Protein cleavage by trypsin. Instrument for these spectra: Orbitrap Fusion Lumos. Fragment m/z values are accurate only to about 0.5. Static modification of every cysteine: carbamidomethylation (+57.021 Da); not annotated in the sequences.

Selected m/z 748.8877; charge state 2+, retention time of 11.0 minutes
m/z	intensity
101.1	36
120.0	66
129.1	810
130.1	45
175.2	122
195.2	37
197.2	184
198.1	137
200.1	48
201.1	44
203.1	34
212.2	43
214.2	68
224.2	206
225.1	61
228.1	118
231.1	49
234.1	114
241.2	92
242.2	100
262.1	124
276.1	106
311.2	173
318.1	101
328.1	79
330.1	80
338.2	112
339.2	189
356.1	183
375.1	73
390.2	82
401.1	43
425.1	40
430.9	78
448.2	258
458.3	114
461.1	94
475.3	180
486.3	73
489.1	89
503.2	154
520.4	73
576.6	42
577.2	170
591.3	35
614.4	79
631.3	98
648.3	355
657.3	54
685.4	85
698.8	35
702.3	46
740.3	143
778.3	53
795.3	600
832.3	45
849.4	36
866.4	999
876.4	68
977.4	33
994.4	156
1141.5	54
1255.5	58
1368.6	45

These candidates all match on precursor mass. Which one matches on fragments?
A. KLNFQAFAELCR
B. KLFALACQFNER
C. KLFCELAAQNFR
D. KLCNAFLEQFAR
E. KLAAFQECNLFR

A = KLNFQAFAELCR.

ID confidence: 0.99
Ion assignments: a1 101.1; imm(F) 120.0; y1 175.2; a2 214.2; b2-H2O 224.2; b2 242.2; y2-NH3 318.1; a3 328.1; b3-H2O 338.2; b3-NH3 339.2; b3 356.1; y3 448.2; a4 475.3; b4-NH3 486.3; b4 503.2; y4 577.2; b5-NH3 614.4; b5 631.3; y5 648.3; b6-NH3 685.4; b6 702.3; y6-NH3 778.3; y6 795.3; y7 866.4; y8-NH3 977.4; y8 994.4; y9 1141.5; y10 1255.5; y11 1368.6